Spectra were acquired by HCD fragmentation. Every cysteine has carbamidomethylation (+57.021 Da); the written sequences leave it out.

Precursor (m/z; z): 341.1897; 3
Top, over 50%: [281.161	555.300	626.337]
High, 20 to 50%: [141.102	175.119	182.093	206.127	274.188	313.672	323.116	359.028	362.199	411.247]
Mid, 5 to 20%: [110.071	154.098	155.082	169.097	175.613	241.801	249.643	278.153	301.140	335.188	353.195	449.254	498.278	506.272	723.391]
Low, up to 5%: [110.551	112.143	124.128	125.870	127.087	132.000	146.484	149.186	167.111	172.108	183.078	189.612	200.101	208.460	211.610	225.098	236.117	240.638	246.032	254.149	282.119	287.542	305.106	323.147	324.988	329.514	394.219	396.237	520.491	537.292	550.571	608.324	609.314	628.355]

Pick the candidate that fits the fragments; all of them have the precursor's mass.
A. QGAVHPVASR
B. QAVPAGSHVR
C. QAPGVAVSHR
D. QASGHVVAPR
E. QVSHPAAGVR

B
The matched b and y ions number 1 for A, 13 for B, 4 for C, 3 for D and 2 for E.

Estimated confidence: near certain, 99%
Annotated peaks: y5 555.300, y6 626.337, b3-H2O 281.161, y7^2 362.199, b2-H2O 182.093, y2 274.188, y3 411.247, y6^2 313.672, y1 175.119, internal-PA-CO 141.102, y3^2 206.127, internal-PA 169.097, y7^3 241.801, immonium H 110.071, y4^2 249.643, y4 498.278, y5^2 278.153, y7 723.391, b6-H2O 506.272, parent-H2O^3 335.188, y7-H2O^2 353.195, b5-H2O 449.254, y6-H2O 608.324, y5-H2O 537.292, y3-NH3 394.219, internal-SH 225.098, y6-NH3 609.314, internal-GSH 282.119, b2-NH3 183.078, a2 172.108, b2 200.101, y4-H2O^2 240.638